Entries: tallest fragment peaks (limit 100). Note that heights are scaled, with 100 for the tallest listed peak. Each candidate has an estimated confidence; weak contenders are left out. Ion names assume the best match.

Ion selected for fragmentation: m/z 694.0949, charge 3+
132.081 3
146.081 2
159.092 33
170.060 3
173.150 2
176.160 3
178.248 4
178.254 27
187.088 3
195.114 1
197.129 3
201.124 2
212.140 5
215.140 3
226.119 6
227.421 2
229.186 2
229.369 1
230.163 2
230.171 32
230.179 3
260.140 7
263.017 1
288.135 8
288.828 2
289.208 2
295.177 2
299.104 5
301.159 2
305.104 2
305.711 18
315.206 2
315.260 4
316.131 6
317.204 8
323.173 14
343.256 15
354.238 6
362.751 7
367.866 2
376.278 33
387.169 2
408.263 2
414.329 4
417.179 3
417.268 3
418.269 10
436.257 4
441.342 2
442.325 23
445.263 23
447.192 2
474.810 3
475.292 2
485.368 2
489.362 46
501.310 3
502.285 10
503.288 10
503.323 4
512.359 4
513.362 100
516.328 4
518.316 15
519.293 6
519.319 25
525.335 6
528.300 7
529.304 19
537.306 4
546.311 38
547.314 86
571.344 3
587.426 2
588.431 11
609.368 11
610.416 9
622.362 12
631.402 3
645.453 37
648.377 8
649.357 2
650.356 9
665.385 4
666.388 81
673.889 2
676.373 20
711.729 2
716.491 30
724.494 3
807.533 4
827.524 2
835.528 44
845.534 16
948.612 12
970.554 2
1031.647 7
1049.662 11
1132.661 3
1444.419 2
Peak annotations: 159.092 = imm W, 230.171 = whole tag, 315.260 = a1, 323.173 = int. PPQ, 343.256 = b1, 376.278 = y1, 387.169 = int. WEA, 414.329 = a2, 417.179 = int. TWE, 436.257 = int. PPQI, 442.325 = b2, 485.368 = a3, 489.362 = y2, 513.362 = b3, 537.306 = int. PPQIT, 588.431 = y3, 610.416 = b4, 645.453 = y4, 716.491 = y5, 807.533 = a6, 827.524 = y6-H2O, 835.528 = b6, 845.534 = y6, 948.612 = b7, 1031.647 = b8-H2O, 1049.662 = b8, 1132.661 = y8
Candidates:
1. (tmt)-LVAPPQITWEAGVLK(tmt) [firm]
Modified residues: a TMT 6/10/11-plex tag on the N-terminus and a TMT 6/10/11-plex tag on K15 | Elemental formula: C93[13C]8H164N20[15N]2O24 | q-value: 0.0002 | Protein match: Uncharacterized protein (Dhaf_0277, B8G0S6) | Precursor neutral mass: 2079.263 Da

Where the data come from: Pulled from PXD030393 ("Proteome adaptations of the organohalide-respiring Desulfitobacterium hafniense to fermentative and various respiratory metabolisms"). organism=Desulfitobacterium hafniense DCB-2. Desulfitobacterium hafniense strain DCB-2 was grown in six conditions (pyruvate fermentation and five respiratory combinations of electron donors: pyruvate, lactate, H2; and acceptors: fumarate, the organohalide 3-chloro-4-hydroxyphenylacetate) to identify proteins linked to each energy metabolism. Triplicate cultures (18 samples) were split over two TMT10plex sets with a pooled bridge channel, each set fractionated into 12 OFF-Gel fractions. Recorded for this sample: strain: DCB-2; material: cells; extract: OFF-Gel peptide fraction; fraction: 07. The protease used was trypsin. Setup: Orbitrap Fusion Lumos, HCD.